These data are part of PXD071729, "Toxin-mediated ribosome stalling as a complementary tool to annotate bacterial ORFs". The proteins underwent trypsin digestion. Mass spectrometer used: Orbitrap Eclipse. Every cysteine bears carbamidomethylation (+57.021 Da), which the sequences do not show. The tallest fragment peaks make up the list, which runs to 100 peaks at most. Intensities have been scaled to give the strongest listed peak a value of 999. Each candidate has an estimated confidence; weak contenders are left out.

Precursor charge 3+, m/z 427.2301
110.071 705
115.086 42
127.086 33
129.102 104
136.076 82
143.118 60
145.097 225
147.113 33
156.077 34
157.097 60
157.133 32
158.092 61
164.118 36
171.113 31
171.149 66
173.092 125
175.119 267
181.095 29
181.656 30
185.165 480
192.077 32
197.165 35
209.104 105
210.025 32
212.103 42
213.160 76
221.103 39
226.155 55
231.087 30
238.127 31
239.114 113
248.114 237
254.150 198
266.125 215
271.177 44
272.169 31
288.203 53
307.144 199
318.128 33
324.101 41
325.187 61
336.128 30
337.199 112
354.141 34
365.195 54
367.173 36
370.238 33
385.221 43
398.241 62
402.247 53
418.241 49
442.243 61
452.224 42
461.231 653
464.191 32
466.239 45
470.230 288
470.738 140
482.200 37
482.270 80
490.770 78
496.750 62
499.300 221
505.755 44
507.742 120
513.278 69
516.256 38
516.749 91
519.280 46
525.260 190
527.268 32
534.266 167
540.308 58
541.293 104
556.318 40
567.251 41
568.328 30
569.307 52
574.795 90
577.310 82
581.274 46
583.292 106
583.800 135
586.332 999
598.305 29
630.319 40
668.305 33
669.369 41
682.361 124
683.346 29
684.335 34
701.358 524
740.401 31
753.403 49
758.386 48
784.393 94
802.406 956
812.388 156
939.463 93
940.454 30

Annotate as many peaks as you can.
imm(H) 110.071, VG-CO internal 129.102, VG internal 157.097, y1-NH3 158.092, y1 175.119, a2 185.165, AH internal 209.104, PN internal 212.103, b2 213.160, HT-H2O internal 221.103, HT internal 239.114, GAH internal 266.125, y2-NH3 271.177, y2 288.203, PNL internal 325.187, HTD-H2O internal 336.128, HTD internal 354.141, VGAH internal 365.195, GAHT internal 367.173, y3-NH3 385.221, y3 402.247, y8-H2O++ 461.231, y4-NH3 482.270, y4 499.300, y9++ 505.755, y10-H2O++ 525.260, y10++ 534.266, y5-NH3 569.307, y11-H2O++ 574.795, y11++ 583.800, y5 586.332, y6-H2O 683.346, y6-NH3 684.335, y6 701.358, y7-H2O 784.393, y7 802.406, y8 939.463

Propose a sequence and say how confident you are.
1. IVGAHTDSPNLR [0.99]

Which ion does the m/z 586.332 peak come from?
The signal at m/z 586.332 is annotated y5: the last 5 residues (SPNLR), charge 1+.

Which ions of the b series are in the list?
b2.